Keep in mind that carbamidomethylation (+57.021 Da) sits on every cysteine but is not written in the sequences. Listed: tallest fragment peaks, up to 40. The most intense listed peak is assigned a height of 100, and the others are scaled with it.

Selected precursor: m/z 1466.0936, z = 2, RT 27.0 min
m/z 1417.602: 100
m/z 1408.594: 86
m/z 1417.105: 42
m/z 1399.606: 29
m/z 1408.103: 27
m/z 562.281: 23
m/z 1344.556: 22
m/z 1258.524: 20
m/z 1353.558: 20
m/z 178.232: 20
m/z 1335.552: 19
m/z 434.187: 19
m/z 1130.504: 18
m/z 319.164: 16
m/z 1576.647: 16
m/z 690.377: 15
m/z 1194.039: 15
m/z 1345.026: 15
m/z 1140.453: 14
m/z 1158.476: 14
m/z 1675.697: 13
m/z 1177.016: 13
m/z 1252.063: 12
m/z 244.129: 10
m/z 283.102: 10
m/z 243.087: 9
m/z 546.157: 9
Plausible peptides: {"ESDDKPEIEDVGS(ph)DEEEEEKKDGDK": "90%"}
Modified residues: phosphorylation on S13 | Formula: C114H180N29O59P | Mass error: +0.4 ppm | Share of listed intensity explained: 45% | Bond coverage: 5 of 24 | From protein: Heat shock protein HSP 90-alpha (Hsp90aa1, P07901) | Residues: 251-275 | Species: Mus musculus | Observed mass: 2930.173 Da | Order taken from the database: E1-D10, V11-E19, G23-K25
Fragment annotation:
precursor-98^2+ iso1: 1417.602
precursor-98^2+: 1417.105
y5: 562.281
y4: 434.187
y3: 319.164
y14-98: 1576.647
y6: 690.377
y21-98^2+: 1194.039
b10-18: 1140.453
b10: 1158.476
y2-18: 244.129

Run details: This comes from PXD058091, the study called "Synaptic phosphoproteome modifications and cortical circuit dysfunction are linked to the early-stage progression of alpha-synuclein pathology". Taxonomy: Mus musculus. The protein sample was treated with trypsin for digestion. The measurements used Orbitrap Fusion Lumos as the mass spectrometer and HCD for fragmentation.